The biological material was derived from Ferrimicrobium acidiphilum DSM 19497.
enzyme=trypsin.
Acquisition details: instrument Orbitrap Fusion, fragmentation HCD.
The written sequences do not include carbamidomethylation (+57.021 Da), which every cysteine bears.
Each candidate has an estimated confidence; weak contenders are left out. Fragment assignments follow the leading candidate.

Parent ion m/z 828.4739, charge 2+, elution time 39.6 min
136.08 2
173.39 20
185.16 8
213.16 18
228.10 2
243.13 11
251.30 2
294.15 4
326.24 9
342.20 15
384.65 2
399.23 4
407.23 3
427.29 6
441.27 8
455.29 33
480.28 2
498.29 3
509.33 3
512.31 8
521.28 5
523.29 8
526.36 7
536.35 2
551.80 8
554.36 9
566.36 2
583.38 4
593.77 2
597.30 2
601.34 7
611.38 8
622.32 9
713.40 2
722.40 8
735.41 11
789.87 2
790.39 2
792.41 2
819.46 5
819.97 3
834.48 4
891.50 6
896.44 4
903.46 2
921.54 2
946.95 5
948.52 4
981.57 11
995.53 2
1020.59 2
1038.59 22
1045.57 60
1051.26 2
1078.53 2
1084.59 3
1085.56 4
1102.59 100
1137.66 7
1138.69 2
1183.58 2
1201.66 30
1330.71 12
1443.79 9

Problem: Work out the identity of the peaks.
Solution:
- 294.15: y2 +M[Oxidation]K
- 407.23: y3 +L
- 521.28: y4 +N
- 622.32: y5 +T
- 735.41: y6 +L
- 834.48: y7 +V
- 891.50: y8 +G
- 948.52: y9 +G
- 1045.57: y10 +P
- 523.29: y10^2
- 1102.59: y11 +G
- 551.80: y11^2
- 1201.66: y12 +V
- 601.34: y12^2
- 1330.71: y13 +E
- 1443.79: y14 +L
- 722.40: y14^2
- 213.16: b2 +LV
- 326.24: b3 +L
- 455.29: b4 +E
- 554.36: b5 +V
- 611.38: b6 +G
- 921.54: b10
- 981.57: y10-CH4SO
- 1038.59: y11-CH4SO
- 1084.59: y11-H2O
- 1085.56: y11-NH3
- 1137.66: y12-CH4SO
- 713.40: y14-H2O^2
- 536.35: b5-H2O
- 185.16: a2
- 427.29: a4
- 526.36: a5
- 583.38: a6
- 819.46: precursor-H2O^2
- 243.13: int(LE)
- 342.20: int(VLE)
- 399.23: int(LEVG)
- 441.27: int(VLEV)

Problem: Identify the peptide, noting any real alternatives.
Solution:
1. LVLEVGPGGVLTNLM[Oxidation]K 0.99

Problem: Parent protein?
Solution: [acyl-carrier-protein] S-malonyltransferase (baeC, A0A0D8FSJ5), residues 264 to 279.

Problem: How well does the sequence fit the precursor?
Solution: Error +0.3 ppm vs. calculated m/z 828.4737.